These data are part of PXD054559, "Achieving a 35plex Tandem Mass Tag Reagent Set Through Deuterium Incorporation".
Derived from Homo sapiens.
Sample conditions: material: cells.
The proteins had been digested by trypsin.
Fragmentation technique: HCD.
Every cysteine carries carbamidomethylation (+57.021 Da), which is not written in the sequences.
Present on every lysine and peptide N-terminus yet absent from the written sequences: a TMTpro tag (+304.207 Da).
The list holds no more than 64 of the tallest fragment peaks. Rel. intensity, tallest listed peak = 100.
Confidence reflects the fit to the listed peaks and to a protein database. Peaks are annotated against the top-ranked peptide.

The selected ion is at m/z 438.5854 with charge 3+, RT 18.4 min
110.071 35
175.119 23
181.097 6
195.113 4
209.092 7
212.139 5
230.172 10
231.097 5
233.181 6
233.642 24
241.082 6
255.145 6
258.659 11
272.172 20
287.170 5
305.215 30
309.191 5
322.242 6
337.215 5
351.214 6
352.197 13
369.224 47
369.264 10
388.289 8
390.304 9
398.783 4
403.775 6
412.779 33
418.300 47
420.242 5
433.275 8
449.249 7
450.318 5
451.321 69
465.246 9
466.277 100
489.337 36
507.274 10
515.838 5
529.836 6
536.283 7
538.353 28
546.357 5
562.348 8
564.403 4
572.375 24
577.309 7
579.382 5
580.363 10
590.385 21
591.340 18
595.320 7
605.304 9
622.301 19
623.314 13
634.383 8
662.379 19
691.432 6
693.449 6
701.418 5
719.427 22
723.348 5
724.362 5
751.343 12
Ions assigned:
y(1) 175.119
internal PP 195.113
internal TE 231.097
y(4)²⁺ 233.642
y(2)-NH3 255.145
y(2) 272.172
cleaved tag 305.215
y(3)-H2O 351.214
y(3)-NH3 352.197
y(3) 369.224
a(1) 390.304
b(1) 418.300
y(4)-NH3 449.249
y(4) 466.277
b(2) 489.337
b(3)-H2O 572.375
y(5)-H2O 577.309
b(3) 590.385
y(5) 595.320
a(4) 691.432
b(4)-H2O 701.418
b(4) 719.427
y(6) 724.362
First choice: LATEEPPPR
Match probability: 99%
Competing matches: none close
Formula: C52[13C]7H97N13[15N]2O18; Share of listed intensity explained: 51%; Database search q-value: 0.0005; Protein match: CUB domain-containing protein 1 (CDCP1, Q9H5V8); Measured neutral mass: 1312.734 Da; Order not shown by the fragments: none